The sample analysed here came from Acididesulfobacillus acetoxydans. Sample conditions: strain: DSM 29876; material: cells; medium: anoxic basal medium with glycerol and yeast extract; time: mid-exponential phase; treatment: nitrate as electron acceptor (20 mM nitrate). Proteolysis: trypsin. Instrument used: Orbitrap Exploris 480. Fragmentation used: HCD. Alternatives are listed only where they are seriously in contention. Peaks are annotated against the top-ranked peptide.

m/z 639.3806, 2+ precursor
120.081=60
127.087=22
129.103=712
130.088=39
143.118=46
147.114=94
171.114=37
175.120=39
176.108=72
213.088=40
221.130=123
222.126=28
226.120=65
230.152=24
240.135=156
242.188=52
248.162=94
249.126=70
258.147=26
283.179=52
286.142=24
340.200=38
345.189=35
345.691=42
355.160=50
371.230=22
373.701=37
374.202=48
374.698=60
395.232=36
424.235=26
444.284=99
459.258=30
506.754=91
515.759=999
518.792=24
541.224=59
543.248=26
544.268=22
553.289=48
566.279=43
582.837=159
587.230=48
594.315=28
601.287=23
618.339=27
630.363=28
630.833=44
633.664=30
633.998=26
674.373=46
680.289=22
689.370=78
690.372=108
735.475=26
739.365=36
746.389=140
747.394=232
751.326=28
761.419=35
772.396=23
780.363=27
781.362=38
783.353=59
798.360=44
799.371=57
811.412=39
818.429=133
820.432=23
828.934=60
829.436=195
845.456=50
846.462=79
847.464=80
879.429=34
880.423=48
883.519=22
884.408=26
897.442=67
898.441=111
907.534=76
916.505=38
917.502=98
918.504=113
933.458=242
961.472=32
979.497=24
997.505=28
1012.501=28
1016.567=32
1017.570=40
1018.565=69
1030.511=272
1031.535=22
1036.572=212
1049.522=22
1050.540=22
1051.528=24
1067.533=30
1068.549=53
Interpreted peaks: [(147.114, "y1 +K"), (248.162, "y2 +T"), (395.232, "y3 +F"), (735.475, "y6 +KVL"), (907.534, "y8 +GD"), (1036.572, "y9 +E"), (518.792, "y9++"), (582.837, "y10++ +K"), (242.188, "b2 +IK"), (371.230, "b3 +E"), (129.103, "y1-H2O"), (130.088, "y1-NH3"), (230.152, "y2-H2O"), (1018.565, "y9-H2O"), (120.081, "imm(F)")]
Plausible peptides: {"IKEGDKVLFTK": "highly likely, 90%"}
PTMs: none
Chemical formula: C59H100N14O17
Calculated monoisotopic mass: 1276.7391 Da
Matched intensity: 22%
Protein match: Co-chaperonin GroES (groES, A0A8S0X5N0)
Residues: 53-63
Looks chimeric with: EKPQEGEVVAVGPGKMEK [z=3] - b2 258.147, y6 689.370, y7 746.389, y8 845.456, b8 897.442